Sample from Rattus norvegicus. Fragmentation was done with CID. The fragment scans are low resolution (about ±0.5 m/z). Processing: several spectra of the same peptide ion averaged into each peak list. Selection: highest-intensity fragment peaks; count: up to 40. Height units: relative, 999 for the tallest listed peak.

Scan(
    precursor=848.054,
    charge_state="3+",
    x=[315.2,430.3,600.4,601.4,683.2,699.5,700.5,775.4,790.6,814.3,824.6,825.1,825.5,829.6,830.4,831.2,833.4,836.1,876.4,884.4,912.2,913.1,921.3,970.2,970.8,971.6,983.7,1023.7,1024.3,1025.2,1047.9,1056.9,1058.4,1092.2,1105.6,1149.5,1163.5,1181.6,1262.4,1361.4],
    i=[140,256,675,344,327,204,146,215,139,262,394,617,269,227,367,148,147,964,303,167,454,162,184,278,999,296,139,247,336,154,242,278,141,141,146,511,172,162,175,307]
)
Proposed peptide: LLSNWEVCADMVGTFTDTEDPAK
Match confidence: strong, 90%
Modifications: none
Calculated monoisotopic mass: 2541.1403 Da
Intensity explained: 31%
Cleavages seen: 7 of 22
Protein's organism: Rattus norvegicus
Annotated peaks: 315.2: y3 | 430.3: y4 | 775.4: y7 | 790.6: y15-18^2 | 825.1: b15-18^2 | 876.4: y8 | 884.4: b16^2 | 983.7: b18-18^2 | 1023.7: y9 | 1056.9: b19^2 | 1058.4: y19^2 | 1105.6: b20-18^2 | 1149.5: y21-18^2 | 1163.5: b21^2 or y11-18 | 1181.6: y11